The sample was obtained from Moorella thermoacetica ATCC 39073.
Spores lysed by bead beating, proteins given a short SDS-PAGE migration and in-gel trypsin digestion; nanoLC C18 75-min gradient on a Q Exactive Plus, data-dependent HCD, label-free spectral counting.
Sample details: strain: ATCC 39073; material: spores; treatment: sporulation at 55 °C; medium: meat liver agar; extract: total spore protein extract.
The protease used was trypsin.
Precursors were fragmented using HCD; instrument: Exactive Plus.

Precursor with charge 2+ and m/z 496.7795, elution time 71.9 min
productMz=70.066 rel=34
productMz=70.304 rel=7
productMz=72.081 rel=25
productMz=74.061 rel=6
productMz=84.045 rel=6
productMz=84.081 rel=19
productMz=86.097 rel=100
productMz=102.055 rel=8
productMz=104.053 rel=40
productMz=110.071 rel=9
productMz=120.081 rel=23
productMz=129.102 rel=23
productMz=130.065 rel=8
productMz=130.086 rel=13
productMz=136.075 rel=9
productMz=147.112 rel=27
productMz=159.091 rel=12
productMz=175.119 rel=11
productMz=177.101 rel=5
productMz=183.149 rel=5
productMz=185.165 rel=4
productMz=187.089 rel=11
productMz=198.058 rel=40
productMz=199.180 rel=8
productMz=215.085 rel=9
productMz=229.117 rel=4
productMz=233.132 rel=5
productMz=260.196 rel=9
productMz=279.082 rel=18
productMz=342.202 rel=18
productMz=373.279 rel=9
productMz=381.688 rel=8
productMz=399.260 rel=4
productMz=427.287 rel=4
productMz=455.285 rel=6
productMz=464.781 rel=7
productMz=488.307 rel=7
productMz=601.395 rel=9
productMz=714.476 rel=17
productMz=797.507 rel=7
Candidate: M(+15.99)MLLDLLK [low]; or MM(+15.99)LLDLLK [low]
Positional isomers that this scan does not fully resolve.
Neutral mass: 991.544 Da
Ion assignments, assuming the first:
86.097 → immonium L/I
104.053 → immonium M
147.112 → y1
129.102 → y1-H2O
84.081 → immonium K-NH3
342.202 → internal LLD
279.082 → b2
714.476 → y6
130.086 → y1-NH3
260.196 → y2
215.085 → b2-CH4SO
601.395 → y5
373.279 → y3
464.781 → parent-CH4SO²⁺
488.307 → y4
455.285 → internal LLDL
229.117 → internal LD